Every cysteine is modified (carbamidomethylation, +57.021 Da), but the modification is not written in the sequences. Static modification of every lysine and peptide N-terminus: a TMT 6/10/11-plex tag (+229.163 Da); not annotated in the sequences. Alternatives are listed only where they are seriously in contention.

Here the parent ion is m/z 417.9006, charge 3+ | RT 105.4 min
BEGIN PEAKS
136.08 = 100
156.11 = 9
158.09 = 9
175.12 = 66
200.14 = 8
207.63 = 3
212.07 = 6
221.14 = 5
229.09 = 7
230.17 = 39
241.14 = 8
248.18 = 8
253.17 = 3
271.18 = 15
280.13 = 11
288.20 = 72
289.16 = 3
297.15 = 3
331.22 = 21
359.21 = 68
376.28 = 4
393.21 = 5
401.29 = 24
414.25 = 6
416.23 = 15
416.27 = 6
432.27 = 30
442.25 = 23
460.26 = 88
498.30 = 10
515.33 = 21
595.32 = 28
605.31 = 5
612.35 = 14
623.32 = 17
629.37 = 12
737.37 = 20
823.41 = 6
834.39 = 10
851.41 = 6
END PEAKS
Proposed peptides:
1. ETYNNIIR [99%]
Formula: C52[13C]4H91N14[15N]O17 | Calculated mass: 1250.6822 Da | Precursor error: -1.8 ppm | Cleavages seen: 7 of 7 | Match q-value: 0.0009 | Protein: Mucin-5AC (MUC5AC, P98088) | Protein's organism: Homo sapiens | Residues whose order the peaks leave open: none
Fragment assignments: 136.08 = imm Y; 460.26 = b2+; 288.20 = y2+; 359.21 = b1+; 175.12 = y1+; 230.17 = whole tag; 432.27 = a2+; 595.32 = a3+; 401.29 = y3+; 442.25 = b2-H2O+; 331.22 = a1+; 515.33 = y4+; 737.37 = b4+; 623.32 = b3+; 271.18 = y2-NH3+; 612.35 = y5-NH3+; 629.37 = y5+; 498.30 = y4-NH3+; 834.39 = b5-NH3+; 158.09 = y1-NH3+; 229.09 = internal NN; 851.41 = b5+; 823.41 = a5+; 605.31 = b3-H2O+

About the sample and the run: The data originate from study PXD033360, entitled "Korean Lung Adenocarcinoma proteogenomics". Derived from Homo sapiens. Protein cleavage by trypsin. Setup: Q Exactive, HCD.